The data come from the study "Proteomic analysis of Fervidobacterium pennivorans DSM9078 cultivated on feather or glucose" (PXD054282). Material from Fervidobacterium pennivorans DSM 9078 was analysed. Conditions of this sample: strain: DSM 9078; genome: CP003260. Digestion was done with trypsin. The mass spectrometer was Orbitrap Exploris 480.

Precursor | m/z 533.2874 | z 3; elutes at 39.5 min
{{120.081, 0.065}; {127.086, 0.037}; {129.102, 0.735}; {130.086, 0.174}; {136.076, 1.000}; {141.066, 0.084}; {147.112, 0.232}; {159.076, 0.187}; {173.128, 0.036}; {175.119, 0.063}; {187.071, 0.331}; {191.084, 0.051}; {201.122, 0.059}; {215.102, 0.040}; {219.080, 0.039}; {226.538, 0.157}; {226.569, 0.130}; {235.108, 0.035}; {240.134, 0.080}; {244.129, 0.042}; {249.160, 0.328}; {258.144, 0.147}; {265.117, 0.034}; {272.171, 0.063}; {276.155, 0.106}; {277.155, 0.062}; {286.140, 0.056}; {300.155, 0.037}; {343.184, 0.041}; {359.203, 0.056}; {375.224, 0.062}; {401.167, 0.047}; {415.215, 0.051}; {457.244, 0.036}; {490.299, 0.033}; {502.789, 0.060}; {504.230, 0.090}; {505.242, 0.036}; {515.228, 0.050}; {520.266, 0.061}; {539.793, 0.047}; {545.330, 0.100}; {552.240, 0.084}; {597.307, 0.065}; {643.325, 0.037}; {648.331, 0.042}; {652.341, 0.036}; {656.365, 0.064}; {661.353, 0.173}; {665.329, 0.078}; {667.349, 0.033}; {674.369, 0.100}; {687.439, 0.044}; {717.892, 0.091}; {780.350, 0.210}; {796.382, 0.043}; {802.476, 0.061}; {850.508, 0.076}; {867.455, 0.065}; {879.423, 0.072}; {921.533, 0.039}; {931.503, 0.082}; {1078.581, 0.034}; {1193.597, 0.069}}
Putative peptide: YLKDFEKEGLVEK
Estimated probability: 99%
Modified residues: none; Matched intensity: 66%; Cleavages seen: 11 of 12; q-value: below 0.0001; Organism: Fervidobacterium pennivorans; Precursor neutral mass: 1596.840 Da; Stretches of unproven order: G9-L10
Labelled peaks: 147.112 -> y1 +K, 276.155 -> y2 +E, 375.224 -> y3 +V, 545.330 -> y5 +GL, 674.369 -> y6 +E, 802.476 -> y7 +K, 931.503 -> y8 +E, 1078.581 -> y9 +F, 539.793 -> y9 2+, 1193.597 -> y10 +D, 597.307 -> y10 2+, 661.353 -> y11 2+ +K, 717.892 -> y12 2+ +L, 277.155 -> b2 +YL, 667.349 -> b5 +KDF, 796.382 -> b6 +E, 129.102 -> y1-H2O, 130.086 -> y1-NH3, 258.144 -> y2-H2O, 656.365 -> y6-H2O, 652.341 -> y11-H2O 2+, 249.160 -> a2, 159.076 -> internal EG-CO, 187.071 -> internal EG, 244.129 -> internal KD, 300.155 -> internal EGL, 120.081 -> imm F, 136.076 -> imm Y